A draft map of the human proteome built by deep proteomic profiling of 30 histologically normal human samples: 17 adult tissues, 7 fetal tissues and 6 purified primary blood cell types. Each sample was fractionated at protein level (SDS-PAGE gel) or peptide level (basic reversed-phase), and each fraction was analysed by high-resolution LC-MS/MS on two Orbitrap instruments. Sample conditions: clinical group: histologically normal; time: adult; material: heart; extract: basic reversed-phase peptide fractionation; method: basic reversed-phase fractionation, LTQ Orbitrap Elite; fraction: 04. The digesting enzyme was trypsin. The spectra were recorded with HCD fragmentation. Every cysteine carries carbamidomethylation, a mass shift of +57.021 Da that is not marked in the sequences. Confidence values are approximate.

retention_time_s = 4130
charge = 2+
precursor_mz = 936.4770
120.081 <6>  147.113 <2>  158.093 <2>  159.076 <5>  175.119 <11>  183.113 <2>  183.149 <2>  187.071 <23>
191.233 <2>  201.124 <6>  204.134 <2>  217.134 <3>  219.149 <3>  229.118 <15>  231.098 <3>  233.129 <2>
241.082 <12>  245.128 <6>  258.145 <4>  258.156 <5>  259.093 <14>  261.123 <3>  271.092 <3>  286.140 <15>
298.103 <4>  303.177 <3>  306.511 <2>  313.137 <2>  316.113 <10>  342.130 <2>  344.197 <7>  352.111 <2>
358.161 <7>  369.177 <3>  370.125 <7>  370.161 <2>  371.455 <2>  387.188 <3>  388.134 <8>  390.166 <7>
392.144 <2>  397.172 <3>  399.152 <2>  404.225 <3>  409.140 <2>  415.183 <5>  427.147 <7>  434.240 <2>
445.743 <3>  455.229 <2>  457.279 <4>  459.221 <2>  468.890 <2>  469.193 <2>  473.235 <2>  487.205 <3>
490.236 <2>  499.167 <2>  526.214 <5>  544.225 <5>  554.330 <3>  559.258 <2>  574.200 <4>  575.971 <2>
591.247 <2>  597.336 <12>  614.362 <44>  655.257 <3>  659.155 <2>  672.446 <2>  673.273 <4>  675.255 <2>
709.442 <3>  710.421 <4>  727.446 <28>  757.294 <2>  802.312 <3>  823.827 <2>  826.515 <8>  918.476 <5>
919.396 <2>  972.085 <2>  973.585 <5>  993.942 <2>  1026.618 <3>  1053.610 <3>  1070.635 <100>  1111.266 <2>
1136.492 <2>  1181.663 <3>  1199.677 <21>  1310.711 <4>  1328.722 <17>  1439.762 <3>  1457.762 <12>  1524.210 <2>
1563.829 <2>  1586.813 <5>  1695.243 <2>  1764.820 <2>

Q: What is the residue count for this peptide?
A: The peptide is 16 residues long.

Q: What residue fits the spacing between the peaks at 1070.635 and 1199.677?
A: With a residue mass of 129.043, glutamate (E) matches the gap of 129.042.

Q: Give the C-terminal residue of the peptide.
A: Arginine (R)

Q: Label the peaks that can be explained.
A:
* 175.119 = y1
* 303.177 = y2
* 404.225 = y3
* 614.362 = y5
* 727.446 = y6
* 826.515 = y7
* 973.585 = y8
* 1070.635 = y9
* 1199.677 = y10
* 1328.722 = y11
* 1457.762 = y12
* 1586.813 = y13
* 187.071 = b2
* 286.140 = b3
* 415.183 = b4
* 544.225 = b5
* 673.273 = b6
* 802.312 = b7
* 158.093 = y1-NH3
* 597.336 = y5-NH3
* 709.442 = y6-H2O
* 710.421 = y6-NH3
* 1053.610 = y9-NH3
* 1181.663 = y10-H2O
* 1310.711 = y11-H2O
* 1439.762 = y12-H2O
* 397.172 = b4-H2O
* 526.214 = b5-H2O
* 655.257 = b6-H2O
* 159.076 = a2
* 258.145 = a3
* 387.188 = a4
* 201.124 = int EV-CO
* 217.134 = int PF-CO
* 229.118 = int EV
* 231.098 = int Q[Deamidated]E-CO
* 241.082 = int Q[Deamidated]E-H2O
* 245.128 = int PF
* 259.093 = int Q[Deamidated]E
* 344.197 = int PFV
* 358.161 = int EVQ[Deamidated]
* 370.125 = int Q[Deamidated]EE-H2O
* 388.134 = int Q[Deamidated]EE
* 457.279 = int PFVL
* 487.205 = int EVQ[Deamidated]E
* 554.330 = int PFVLP
* 120.081 = imm. F

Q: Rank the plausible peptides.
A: GEVQ[Deamidated]EEEPFVLPLTQR, probability 0.99

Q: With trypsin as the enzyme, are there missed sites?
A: None present.